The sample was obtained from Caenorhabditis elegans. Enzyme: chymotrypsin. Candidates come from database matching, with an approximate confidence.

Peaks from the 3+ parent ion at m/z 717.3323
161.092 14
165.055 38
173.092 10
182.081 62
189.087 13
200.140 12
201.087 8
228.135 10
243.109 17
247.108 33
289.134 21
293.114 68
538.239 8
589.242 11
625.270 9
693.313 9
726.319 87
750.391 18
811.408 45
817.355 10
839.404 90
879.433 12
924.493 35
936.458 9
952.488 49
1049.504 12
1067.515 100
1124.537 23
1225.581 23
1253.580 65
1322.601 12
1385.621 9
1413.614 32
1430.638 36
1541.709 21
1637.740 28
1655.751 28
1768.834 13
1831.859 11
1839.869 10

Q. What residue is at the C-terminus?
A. Y, that is, tyrosine.

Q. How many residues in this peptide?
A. Residues: 18.

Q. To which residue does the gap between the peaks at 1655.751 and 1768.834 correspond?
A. Taking the difference yields 113.083, in agreement with leucine or isoleucine (L/I), residue mass 113.084.

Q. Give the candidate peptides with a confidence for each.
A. TSEHRDLIDGEC(cam)KNLAEY, 99%

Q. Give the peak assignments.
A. 182.081 is y1; 189.087 is b2; 726.319 is b6; 839.404 is b7; 952.488 is b8; 1067.515 is b9; 1124.537 is b10; 1253.580 is b11; 1413.614 is b12; 1541.709 is b13; 1655.751 is b14; 1768.834 is b15; 1839.869 is b16; 293.114 is y2-H2O; 1049.504 is b9-H2O; 1637.740 is b14-H2O; 161.092 is a2; 811.408 is a7; 924.493 is a8; 1225.581 is a11; 1385.621 is a12; 173.092 is int. AE-CO; 200.140 is int. NL-CO; 201.087 is int. AE; 228.135 is int. NL; 289.134 is int. C(cam)K; 538.239 is int. EHRD

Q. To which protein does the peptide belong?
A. Failed axon connections homolog (faxc-2, Q9NAG5), residues 265 to 282.